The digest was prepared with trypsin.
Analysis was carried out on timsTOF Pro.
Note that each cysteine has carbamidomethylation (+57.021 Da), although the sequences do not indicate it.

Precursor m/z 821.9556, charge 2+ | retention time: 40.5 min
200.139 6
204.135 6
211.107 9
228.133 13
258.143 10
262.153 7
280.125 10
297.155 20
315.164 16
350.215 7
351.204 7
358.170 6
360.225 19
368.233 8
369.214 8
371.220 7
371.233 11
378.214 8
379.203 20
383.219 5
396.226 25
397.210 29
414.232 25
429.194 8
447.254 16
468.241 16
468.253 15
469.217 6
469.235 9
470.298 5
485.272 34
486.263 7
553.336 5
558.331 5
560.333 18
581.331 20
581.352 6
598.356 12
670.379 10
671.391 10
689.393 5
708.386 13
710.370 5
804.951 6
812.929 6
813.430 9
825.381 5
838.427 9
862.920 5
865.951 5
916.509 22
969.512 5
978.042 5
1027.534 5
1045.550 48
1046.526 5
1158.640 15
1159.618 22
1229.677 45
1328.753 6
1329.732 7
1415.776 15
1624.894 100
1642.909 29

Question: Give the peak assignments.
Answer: 204.135 = y2; 360.225 = y4; 447.254 = y5; 560.333 = y6; 916.509 = y9; 1045.550 = y10; 1158.640 = y11; 1229.677 = y12; 1328.753 = y13; 1415.776 = y14; 708.386 = y14++; 228.133 = b2; 315.164 = b3; 414.232 = b4; 485.272 = b5; 598.356 = b6; 670.379 = y7-H2O; 1027.534 = y10-H2O; 211.107 = b2-NH3; 297.155 = b3-H2O; 396.226 = b4-H2O; 397.210 = b4-NH3; 468.241 = b5-NH3; 581.331 = b6-NH3; 710.370 = b7-NH3; 200.139 = a2; 813.430 = precursor-NH3++; 1642.909 = precursor; 258.143 = int. SVA

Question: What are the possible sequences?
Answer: QVSVALEDLQLSVGGK (0.99)